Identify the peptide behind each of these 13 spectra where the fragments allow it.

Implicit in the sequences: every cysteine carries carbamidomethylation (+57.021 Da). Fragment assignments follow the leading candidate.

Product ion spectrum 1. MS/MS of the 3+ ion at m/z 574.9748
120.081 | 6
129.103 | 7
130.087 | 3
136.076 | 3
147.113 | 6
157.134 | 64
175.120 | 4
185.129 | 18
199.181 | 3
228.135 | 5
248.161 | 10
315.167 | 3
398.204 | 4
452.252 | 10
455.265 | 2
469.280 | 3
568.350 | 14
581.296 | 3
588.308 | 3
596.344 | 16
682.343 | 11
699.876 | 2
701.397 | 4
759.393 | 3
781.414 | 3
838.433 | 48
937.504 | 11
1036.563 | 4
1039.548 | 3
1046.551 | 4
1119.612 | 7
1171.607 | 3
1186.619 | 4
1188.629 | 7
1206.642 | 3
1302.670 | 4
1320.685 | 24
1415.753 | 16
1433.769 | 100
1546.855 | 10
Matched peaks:
1433.769,b12
1415.753,b12-H2O
1188.629,y9-H2O
120.081,immonium F
175.120,y1
701.397,y6
1206.642,y9
136.076,immonium Y
Ranking:
1. AGQIFWYRAQLVDR (high)
Calculated mass: 1721.9002 Da | Share of listed intensity explained: 31% | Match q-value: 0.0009 | Neutral mass: 1721.903 Da

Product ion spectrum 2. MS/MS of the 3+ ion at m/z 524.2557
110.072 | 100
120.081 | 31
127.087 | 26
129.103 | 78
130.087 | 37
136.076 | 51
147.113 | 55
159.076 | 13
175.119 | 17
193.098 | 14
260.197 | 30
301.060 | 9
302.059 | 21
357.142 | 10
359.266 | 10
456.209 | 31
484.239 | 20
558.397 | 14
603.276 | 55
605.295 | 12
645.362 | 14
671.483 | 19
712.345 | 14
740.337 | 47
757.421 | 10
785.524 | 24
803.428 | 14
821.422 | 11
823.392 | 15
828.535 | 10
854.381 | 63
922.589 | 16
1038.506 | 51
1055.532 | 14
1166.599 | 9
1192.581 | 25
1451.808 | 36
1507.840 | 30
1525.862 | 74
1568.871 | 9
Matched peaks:
110.072,immonium H
129.103,y1-H2O
147.113,y1
130.087,y1-NH3
645.362,y6
159.076,b2
357.142,b4-H2O
Ranking:
1. TGSELDWHNLAAEK (low)
Neutral mass: 1569.745 Da

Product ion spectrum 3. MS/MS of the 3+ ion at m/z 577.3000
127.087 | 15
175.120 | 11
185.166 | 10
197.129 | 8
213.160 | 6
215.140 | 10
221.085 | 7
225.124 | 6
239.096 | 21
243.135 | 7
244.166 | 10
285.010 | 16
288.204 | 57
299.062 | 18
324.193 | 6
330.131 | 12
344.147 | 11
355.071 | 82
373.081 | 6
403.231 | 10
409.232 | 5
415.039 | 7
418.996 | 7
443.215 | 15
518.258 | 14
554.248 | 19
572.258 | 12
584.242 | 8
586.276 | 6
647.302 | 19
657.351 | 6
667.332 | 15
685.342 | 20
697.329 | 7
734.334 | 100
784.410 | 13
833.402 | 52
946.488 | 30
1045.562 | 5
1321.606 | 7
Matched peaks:
734.334,y6
288.204,y2
833.402,y7
946.488,y8
685.342,b6
647.302,y5
554.248,b5-H2O
667.332,b6-H2O
443.215,internal-LVDD
518.258,y4
784.410,b7
330.131,internal-VDD
572.258,b5
175.120,y1
344.147,internal-DDI
403.231,y3
185.166,internal-LV-CO
215.140,a2
243.135,b2
213.160,internal-LV
657.351,a6
324.193,b3-H2O
225.124,b2-H2O
1045.562,y9
Ranking:
1. ELVDDIVLVSEDDIR (very high)
Calculated mass: 1728.8782 Da | Share of listed intensity explained: 67% | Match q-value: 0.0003 | Neutral mass: 1728.878 Da

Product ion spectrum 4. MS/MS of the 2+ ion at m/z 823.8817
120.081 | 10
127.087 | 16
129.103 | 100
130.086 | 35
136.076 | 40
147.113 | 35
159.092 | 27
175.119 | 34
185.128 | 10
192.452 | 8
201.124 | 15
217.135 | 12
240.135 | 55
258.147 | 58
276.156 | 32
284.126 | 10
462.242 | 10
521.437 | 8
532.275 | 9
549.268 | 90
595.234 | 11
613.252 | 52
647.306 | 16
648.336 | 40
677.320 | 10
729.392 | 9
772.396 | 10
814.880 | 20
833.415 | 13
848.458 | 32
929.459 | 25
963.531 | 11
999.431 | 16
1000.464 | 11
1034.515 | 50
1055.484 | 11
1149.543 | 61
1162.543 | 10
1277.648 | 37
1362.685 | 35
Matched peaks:
129.103,y1-H2O
549.268,y4
1149.543,y10
258.147,y2-H2O
613.252,b5
1034.515,y9
648.336,y5
1277.648,y11
147.113,y1
130.086,y1-NH3
276.156,y2
848.458,y7
159.092,immonium W
814.880,parent-H2O++
999.431,b9
201.124,internal-TV
595.234,b5-H2O
462.242,y3
729.392,y6-H2O
Ranking:
1. [Gln->pyro-Glu]-QEEKDGETVVSWEK (very high)
Calculated mass: 1645.7471 Da | Share of listed intensity explained: 67% | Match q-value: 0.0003 | Neutral mass: 1645.749 Da

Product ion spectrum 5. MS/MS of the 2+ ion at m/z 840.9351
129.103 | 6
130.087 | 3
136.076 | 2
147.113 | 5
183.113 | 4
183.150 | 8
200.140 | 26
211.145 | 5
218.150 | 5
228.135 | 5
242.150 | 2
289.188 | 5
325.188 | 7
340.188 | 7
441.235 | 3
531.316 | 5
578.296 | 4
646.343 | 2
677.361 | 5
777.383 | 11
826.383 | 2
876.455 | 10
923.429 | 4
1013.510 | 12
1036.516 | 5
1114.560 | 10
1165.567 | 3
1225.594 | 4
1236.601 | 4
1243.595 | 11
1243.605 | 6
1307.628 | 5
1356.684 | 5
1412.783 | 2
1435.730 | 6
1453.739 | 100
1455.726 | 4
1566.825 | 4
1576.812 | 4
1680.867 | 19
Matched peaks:
1453.739,y13
200.140,a2
1680.867,parent
1013.510,y9
1243.595,y11
777.383,y7
876.455,y8
1114.560,y10
183.150,internal-LP-CO
340.188,internal-PIE
325.188,b3
129.103,y1-H2O
1435.730,y13-H2O
211.145,internal-LP
677.361,internal-PIETHV
531.316,y5
147.113,y1
228.135,b2
1356.684,y12
289.188,y3
218.150,y2
1225.594,y11-H2O
1566.825,y14
578.296,internal-PIETH
130.087,y1-NH3
441.235,internal-PIET
646.343,y6
Ranking:
1. NLPIETHVMDLEAAK (very high)
Calculated mass: 1679.8553 Da | Share of listed intensity explained: 86% | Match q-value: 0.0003 | Protein match: Alanine--tRNA ligase (alaS, A0A7H8UDQ4) | Protein positions: 623-637 | Neutral mass: 1679.856 Da

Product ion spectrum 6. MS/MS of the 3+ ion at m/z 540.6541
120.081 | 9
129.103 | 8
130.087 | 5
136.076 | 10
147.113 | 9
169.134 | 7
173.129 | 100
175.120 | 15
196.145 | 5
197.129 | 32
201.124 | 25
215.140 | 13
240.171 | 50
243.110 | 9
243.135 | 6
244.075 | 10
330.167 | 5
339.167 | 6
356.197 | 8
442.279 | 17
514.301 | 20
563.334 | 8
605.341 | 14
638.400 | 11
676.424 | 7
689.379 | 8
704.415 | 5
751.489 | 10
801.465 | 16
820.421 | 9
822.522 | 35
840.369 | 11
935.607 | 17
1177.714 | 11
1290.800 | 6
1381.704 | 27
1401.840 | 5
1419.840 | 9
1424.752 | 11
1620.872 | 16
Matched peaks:
173.129,a2
822.522,y7
201.124,b2
935.607,y8
215.140,internal-LE-CO
638.400,y5
1177.714,y10
751.489,y6
147.113,y1
243.110,internal-NQ
1419.840,y12
129.103,y1-H2O
356.197,internal-INQ
1290.800,y11
243.135,internal-LE
330.167,b3
130.087,y1-NH3
Ranking:
1. SLEINQIALHQLIK (very high)
Calculated mass: 1618.9406 Da | Share of listed intensity explained: 47% | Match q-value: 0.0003 | Neutral mass: 1618.940 Da

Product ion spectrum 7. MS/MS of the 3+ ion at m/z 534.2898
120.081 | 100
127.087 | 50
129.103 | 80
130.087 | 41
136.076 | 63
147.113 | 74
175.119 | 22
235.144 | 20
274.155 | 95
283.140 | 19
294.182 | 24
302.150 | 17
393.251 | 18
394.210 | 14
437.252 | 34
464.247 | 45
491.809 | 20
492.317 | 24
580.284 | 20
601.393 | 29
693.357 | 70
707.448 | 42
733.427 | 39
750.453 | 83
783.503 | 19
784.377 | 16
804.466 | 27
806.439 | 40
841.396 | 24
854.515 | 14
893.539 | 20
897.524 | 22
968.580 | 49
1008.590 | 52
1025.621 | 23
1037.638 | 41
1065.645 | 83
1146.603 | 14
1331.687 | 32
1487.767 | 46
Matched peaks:
129.103,y1-H2O
147.113,y1
1487.767,y14
130.087,y1-NH3
437.252,b5-H2O
1331.687,y12
1146.603,y10
Ranking:
1. IGVNAGSLEKDLQEK (high)
Calculated mass: 1599.8468 Da | Share of listed intensity explained: 21% | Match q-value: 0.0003 | Protein match: 4-hydroxy-3-methylbut-2-en-1-yl diphosphate synthase (flavodoxin) (ispG, A0AB37VL65) | Protein positions: 134-148 | Neutral mass: 1599.848 Da

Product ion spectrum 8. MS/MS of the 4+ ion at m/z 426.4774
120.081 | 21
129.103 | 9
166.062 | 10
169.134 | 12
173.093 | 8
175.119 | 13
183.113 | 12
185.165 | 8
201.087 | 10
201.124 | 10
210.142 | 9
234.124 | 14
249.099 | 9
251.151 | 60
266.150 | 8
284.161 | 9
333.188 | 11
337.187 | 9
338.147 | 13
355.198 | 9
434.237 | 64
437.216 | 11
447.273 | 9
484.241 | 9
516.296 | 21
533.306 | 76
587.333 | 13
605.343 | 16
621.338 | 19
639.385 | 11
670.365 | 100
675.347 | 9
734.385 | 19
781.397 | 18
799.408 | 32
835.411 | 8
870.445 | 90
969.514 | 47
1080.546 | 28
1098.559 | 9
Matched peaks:
670.365,y6
870.445,y8
533.306,y5
434.237,y4
251.151,b2
969.514,y9
799.408,y7
1080.546,y10-H2O
516.296,b5-H2O
734.385,b7
781.397,y7-H2O
605.343,b6
338.147,internal-AEH
587.333,b6-H2O
175.119,y1
183.113,internal-VT-H2O
437.216,internal-VAEH
333.188,y3
201.087,internal-AE
201.124,internal-VT
284.161,internal-PVS
1098.559,y10
484.241,internal-PVSAE
355.198,internal-PVSA
447.273,b4
266.150,internal-PVS-H2O
173.093,internal-TA
Ranking:
1. LHPVSAEVAEHVTASR (very high)
Calculated mass: 1701.8798 Da | Share of listed intensity explained: 83% | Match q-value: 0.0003 | Protein match: Phospho-2-dehydro-3-deoxyheptonate aldolase (aroH, A0A7H8UHS4) | Protein positions: 24-39 | Neutral mass: 1701.880 Da

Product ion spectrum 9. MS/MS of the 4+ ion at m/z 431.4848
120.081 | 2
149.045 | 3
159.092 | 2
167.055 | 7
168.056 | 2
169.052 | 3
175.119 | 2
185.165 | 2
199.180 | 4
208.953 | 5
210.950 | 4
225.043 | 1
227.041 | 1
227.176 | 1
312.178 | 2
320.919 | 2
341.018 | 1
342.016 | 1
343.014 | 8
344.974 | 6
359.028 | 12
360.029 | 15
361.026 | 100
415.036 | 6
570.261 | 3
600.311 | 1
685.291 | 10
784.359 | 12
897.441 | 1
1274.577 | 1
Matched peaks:
784.359,y6
685.291,y5
570.261,y4
175.119,y1
312.178,y2
159.092,immonium W
897.441,y7
600.311,b5
Ranking:
1. WKDLGLLIVDEEHR (high)
Calculated mass: 1721.9101 Da | Share of listed intensity explained: 15% | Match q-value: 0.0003 | Neutral mass: 1721.910 Da

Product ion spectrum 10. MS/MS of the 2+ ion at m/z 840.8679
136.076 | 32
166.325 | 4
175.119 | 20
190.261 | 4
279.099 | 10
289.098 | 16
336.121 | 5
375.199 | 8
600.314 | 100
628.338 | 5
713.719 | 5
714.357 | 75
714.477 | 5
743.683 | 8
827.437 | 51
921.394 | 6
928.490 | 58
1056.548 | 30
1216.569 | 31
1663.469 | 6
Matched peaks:
600.314,y5
714.357,y6
928.490,y8
827.437,y7
136.076,immonium Y
1216.569,y10
1056.548,y9
175.119,y1
289.098,internal-CQ
279.099,b2
375.199,y3
336.121,b3
Ranking:
1. YDGECQTINPQAER (very high)
Calculated mass: 1679.7209 Da | Share of listed intensity explained: 91% | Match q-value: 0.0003 | Neutral mass: 1679.721 Da

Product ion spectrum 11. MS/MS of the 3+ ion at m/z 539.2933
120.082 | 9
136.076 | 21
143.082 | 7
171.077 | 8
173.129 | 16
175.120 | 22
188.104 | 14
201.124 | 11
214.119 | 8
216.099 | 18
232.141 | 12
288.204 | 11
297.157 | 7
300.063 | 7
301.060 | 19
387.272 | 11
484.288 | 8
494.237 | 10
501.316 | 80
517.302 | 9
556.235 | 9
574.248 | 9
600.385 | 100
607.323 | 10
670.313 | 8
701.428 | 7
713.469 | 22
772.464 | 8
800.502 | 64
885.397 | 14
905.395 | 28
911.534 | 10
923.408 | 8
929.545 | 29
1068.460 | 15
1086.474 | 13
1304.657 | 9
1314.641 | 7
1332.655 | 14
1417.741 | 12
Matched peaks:
600.385,y5
501.316,y4
800.502,y7
929.545,y8
713.469,y6
175.120,y1
216.099,b2
173.129,internal-TV-CO
188.104,a2
885.397,b9-H2O
201.124,internal-TV
288.204,y2
387.272,y3
911.534,y8-H2O
574.248,b6
556.235,b6-H2O
670.313,b7-NH3
484.288,y4-NH3
214.119,internal-VN
297.157,b3-H2O
Ranking:
1. NTVGDSLESLVNVLR (very high)
Calculated mass: 1614.8577 Da | Share of listed intensity explained: 67% | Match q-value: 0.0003 | Protein match: CinA-like protein (HWQ14_12235, A0A7H8UF18) | Protein positions: 41-55 | Neutral mass: 1614.858 Da

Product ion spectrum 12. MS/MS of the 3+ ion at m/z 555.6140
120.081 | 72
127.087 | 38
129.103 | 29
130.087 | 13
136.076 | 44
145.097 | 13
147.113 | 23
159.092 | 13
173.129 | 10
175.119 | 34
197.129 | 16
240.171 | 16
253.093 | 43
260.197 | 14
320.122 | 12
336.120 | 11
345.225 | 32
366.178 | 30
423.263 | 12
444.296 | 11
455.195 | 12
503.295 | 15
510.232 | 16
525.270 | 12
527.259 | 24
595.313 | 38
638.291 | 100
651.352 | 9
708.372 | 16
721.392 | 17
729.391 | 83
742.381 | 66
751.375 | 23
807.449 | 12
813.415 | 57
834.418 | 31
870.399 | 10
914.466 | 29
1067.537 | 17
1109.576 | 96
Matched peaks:
638.291,b6
120.081,immonium F
742.381,y6
813.415,y7
136.076,immonium Y
253.093,b2
595.313,y5
834.418,b8-H2O
366.178,b3
914.466,y8
129.103,y1-H2O
527.259,b10-NH3++
147.113,y1
751.375,b7
510.232,b5
260.197,y2
130.087,y1-NH3
423.263,y3
336.120,internal-GDY
Ranking:
1. DHLSGQLTAFGDYIK (very high)
Calculated mass: 1663.8206 Da | Share of listed intensity explained: 58% | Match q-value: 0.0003 | Neutral mass: 1663.820 Da

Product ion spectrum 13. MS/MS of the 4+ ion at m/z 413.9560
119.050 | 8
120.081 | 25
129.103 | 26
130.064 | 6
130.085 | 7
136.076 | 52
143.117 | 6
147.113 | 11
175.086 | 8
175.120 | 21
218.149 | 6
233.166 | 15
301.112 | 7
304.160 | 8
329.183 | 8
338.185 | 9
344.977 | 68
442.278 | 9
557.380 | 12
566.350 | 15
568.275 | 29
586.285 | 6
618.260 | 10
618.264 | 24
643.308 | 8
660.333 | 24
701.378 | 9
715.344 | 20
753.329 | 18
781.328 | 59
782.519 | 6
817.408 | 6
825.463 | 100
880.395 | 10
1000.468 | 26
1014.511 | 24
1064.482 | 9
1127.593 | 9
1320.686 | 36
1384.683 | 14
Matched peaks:
781.328,b6
136.076,immonium Y
129.103,y1-H2O
618.264,b5
660.333,y6
753.329,a6
147.113,y1
880.395,b7
643.308,y6-NH3
329.183,y3-NH3
130.085,y1-NH3
586.285,y5-NH3
218.149,y2
Ranking:
1. HHLDDYVIGQEQAK (high)
Calculated mass: 1651.7954 Da | Share of listed intensity explained: 33% | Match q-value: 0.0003 | Protein match: ATP-dependent Clp protease ATP-binding subunit ClpX (clpX, A0A7H8UL20) | Protein positions: 72-85 | Neutral mass: 1651.795 Da

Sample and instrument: Sample origin: Enterobacter cloacae. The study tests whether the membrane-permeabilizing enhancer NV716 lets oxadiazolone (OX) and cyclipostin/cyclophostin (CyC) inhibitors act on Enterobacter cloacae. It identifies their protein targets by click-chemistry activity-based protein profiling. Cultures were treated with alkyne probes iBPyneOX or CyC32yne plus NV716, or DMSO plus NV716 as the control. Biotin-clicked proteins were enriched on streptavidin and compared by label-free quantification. The digestion used trypsin. Tandem mass spectra were obtained on Q Exactive Plus. Where isotope peaks gave a fragment's charge, it was converted to its singly charged m/z.